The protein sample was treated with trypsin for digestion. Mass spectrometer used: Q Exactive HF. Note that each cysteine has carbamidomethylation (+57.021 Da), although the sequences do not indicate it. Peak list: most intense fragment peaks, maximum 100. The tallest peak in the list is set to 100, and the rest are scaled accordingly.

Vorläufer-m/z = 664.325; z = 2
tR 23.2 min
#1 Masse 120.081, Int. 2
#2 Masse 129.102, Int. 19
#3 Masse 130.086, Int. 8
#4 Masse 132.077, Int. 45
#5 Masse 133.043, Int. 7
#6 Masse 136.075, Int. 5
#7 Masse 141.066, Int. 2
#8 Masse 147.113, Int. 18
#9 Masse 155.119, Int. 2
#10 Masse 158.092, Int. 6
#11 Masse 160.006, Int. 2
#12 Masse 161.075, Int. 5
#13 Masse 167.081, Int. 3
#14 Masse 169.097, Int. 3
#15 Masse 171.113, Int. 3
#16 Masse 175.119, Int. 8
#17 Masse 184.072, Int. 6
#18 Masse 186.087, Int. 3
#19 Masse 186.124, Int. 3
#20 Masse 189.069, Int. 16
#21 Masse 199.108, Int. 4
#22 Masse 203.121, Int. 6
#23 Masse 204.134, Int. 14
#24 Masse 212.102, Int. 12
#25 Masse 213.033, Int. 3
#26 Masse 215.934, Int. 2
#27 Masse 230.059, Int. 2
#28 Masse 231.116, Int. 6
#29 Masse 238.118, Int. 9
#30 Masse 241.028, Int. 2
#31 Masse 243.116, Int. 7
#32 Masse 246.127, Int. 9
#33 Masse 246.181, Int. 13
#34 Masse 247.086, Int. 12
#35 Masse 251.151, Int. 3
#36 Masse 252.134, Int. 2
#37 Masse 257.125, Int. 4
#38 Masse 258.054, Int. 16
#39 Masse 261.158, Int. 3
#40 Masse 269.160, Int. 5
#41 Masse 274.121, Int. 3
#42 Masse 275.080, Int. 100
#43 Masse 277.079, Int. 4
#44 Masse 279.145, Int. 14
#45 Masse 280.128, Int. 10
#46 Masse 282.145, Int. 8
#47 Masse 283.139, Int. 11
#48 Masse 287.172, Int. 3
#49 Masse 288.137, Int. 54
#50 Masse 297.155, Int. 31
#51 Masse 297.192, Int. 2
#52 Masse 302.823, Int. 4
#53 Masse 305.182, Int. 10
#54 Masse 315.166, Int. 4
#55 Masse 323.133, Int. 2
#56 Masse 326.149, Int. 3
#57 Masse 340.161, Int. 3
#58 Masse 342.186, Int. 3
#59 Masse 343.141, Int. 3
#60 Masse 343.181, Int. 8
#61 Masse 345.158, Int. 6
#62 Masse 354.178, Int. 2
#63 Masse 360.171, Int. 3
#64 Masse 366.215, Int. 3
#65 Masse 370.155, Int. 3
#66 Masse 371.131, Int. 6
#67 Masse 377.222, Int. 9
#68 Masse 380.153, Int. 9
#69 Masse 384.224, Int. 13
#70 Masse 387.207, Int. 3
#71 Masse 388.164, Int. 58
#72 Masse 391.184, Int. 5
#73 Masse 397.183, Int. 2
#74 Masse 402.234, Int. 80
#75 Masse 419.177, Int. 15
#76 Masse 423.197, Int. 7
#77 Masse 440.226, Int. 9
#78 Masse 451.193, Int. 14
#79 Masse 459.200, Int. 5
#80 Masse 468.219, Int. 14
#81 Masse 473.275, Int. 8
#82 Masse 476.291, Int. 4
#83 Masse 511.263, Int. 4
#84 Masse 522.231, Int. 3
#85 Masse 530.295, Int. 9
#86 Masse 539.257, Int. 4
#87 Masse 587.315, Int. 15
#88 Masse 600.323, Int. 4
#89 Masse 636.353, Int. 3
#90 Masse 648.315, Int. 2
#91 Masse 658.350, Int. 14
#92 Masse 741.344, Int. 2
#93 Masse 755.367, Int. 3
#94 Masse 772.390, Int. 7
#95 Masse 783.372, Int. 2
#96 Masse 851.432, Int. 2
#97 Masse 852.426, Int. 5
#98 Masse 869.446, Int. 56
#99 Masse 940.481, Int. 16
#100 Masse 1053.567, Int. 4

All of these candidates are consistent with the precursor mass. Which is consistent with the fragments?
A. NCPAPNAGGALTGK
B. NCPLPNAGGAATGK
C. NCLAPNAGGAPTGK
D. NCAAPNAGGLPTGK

C, which is NCLAPNAGGAPTGK. The matched b and y ions number 5 for A, 5 for B, 15 for C and 6 for D.

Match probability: 99%
Peak assignments:
147.113 → y1
204.134 → y2
305.182 → y3
402.234 → y4
473.275 → y5
530.295 → y6
587.315 → y7
658.350 → y8
772.390 → y9
869.446 → y10
940.481 → y11
1053.567 → y12
275.080 → b2
388.164 → b3
459.200 → b4
129.102 → y1-18
130.086 → y1-17
186.124 → y2-18
287.172 → y3-18
384.224 → y4-18
755.367 → y9-17
851.432 → y10-18
852.426 → y10-17
258.054 → b2-17
370.155 → b3-18
247.086 → a2
360.171 → a3
158.092 → internal-NA-28
169.097 → internal-AP
171.113 → internal-PT-28
186.087 → internal-NA
199.108 → internal-PT
212.102 → internal-PN
246.127 → internal-CL-28
257.125 → internal-AGGA
274.121 → internal-CL
283.139 → internal-APN
340.161 → internal-PNAG
345.158 → internal-CLA
354.178 → internal-APNA
397.183 → internal-PNAGG
468.219 → internal-PNAGGA
133.043 → immonium C(cam)